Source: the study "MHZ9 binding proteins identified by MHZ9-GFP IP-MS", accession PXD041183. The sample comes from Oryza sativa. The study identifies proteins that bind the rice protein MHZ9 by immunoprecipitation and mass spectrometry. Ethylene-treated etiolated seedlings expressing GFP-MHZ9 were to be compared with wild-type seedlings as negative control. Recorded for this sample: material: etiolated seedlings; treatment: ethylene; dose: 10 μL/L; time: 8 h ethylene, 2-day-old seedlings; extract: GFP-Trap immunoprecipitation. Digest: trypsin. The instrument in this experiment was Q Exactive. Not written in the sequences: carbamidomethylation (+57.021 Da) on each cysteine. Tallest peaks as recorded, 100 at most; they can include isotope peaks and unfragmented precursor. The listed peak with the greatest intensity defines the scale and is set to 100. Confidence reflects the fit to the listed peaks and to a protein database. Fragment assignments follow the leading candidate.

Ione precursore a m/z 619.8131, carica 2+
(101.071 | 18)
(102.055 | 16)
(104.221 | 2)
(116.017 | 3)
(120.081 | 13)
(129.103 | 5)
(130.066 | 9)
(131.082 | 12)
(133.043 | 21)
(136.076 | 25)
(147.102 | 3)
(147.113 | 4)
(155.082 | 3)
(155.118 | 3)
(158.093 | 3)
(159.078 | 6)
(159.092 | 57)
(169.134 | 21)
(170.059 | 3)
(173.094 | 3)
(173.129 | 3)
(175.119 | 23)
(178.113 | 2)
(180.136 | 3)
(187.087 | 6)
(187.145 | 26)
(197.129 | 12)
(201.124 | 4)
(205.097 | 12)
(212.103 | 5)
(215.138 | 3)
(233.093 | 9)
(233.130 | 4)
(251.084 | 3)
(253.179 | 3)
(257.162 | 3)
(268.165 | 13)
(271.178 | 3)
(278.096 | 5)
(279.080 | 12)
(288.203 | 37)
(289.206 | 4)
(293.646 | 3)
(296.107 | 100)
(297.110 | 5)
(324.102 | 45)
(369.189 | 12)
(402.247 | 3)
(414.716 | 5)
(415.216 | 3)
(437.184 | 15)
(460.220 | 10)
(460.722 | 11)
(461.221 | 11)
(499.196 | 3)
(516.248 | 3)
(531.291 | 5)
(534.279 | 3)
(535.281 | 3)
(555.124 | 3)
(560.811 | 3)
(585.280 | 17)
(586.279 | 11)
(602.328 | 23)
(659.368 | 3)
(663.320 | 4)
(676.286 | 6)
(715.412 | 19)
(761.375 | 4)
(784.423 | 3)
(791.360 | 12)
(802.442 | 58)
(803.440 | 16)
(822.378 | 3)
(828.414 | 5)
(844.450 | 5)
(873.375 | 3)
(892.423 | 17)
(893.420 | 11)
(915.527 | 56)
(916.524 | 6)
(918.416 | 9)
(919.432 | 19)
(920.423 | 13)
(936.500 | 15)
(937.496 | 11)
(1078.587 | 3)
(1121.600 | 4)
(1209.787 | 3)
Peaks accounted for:
* 175.119 = y1
* 402.247 = y3
* 531.291 = y4
* 602.328 = y5
* 715.412 = y6
* 802.442 = y7
* 915.527 = y8
* 1078.587 = y9
* 324.102 = b2
* 437.184 = b3
* 158.093 = y1-NH3
* 257.162 = y2-NH3
* 133.043 = a1
* 296.107 = a2
* 173.129 = int. LS-CO
* 201.124 = int. LS
* 101.071 = immonium Q
* 102.055 = immonium E
* 136.076 = immonium Y
* 297.110 = a2 M+1
* 803.440 = y7 M+1
* 916.524 = y8 M+1
Potential peptides: {"CYLSLAEQVR": "99%"}
Monoisotopic mass: 1237.6125 Da
Mass error: -0.7 ppm
Bonds covered: 8 of 9
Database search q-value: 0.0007
From protein: UDP-arabinopyranose mutase 1 (UAM1, Q8H8T0)
Location: 315-324
Precursor neutral mass: 1237.612 Da
Order not fixed by the main ion series: Q8-V9